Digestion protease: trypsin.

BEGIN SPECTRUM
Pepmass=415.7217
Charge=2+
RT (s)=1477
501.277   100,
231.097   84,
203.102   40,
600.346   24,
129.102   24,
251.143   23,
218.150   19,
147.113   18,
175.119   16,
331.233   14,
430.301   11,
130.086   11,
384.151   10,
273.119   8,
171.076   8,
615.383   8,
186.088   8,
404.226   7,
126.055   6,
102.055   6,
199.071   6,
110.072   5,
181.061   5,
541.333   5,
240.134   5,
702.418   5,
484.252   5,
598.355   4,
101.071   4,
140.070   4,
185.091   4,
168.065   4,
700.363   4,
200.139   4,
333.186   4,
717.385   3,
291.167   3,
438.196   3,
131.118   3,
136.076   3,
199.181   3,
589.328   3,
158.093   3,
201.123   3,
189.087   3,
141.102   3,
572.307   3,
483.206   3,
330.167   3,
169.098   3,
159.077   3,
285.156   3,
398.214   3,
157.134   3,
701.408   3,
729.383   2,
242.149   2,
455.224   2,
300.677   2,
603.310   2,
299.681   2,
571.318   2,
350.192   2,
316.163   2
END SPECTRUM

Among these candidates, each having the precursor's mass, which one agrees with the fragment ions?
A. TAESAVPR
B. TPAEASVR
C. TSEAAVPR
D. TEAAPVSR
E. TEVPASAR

Result: E, TEVPASAR.

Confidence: firm, 99%
Identified fragments: 175.119 y1 | 333.186 y3 | 404.226 y4 | 501.277 y5 | 251.143 y5(2+) | 600.346 y6 | 300.677 y6(2+) | 729.383 y7 | 231.097 b2 | 330.167 b3 | 158.093 y1-17 | 316.163 y3-17 | 484.252 y5-17 | 203.102 a2 | 141.102 internal PA-28 | 159.077 internal AS | 169.098 internal PA | 102.055 imm E